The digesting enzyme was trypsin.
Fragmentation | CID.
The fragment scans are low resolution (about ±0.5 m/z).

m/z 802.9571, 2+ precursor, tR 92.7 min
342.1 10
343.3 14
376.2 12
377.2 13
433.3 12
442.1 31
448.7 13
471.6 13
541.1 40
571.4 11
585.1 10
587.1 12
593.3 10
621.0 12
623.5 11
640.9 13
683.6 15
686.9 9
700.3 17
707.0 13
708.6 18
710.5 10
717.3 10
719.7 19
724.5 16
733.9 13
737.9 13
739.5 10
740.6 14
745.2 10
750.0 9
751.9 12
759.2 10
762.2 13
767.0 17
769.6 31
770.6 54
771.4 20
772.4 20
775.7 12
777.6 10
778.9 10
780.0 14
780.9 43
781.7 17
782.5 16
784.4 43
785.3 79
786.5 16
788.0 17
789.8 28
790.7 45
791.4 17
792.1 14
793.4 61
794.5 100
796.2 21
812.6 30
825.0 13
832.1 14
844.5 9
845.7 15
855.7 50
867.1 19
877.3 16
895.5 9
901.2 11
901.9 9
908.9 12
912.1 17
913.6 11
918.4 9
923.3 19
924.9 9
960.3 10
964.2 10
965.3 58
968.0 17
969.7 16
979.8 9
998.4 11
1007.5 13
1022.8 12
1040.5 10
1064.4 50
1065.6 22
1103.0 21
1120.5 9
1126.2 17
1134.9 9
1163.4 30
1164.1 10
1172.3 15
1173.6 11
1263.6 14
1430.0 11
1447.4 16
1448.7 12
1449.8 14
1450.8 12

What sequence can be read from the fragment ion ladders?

The precursor's neutral mass is 1603.900 Da, given m/z 802.9571 and charge 2+.

Here is the y series, read from the C-terminus and starting from water plus a proton (19.018):
y1 376.2: +357.2 = K(+229.16)
y2 433.3: +57.1 = G
y3 593.3: +160.0 = C(+57.02)
y5 793.4: +200.1 = perhaps A + E, or L/I + S, or T + V (order unknown)
y7 965.3: +171.9 = perhaps A + T, or D + G (order unknown)
y8 1064.4: +99.1 = V
y9 1163.4: +99.0 = V
MH+ - last y ion: 441.5 = perhaps D + P, or L/I + V, after taking off the terminal +229.16 (order unknown)

Here is the b series, read from the N-terminus and starting from a proton (1.007):
b1 343.3: +342.3 = L/I with the terminal +229.16
b2 442.1: +98.8 = V
b3 541.1: +99.0 = V

These steps get as far as (+229.16)-LVVV(171.9 Da)(200.1 Da)C(+57.02)GK(+229.16), leaving the gaps open. Mass does not tell L from I, so L stands for either.

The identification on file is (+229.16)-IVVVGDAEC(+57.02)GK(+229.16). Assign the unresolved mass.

171.9: GD, 172.048 by calculation
200.1: AE, 200.080 by calculation
The peptide's calculated mass is 1603.901 Da.

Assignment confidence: 99%
Peaks accounted for: {"343.3": "b1", "376.2": "y1", "433.3": "y2", "442.1": "b2", "541.1": "b3", "593.3": "y3", "793.4": "y5", "965.3": "y7", "1064.4": "y8", "1163.4": "y9"}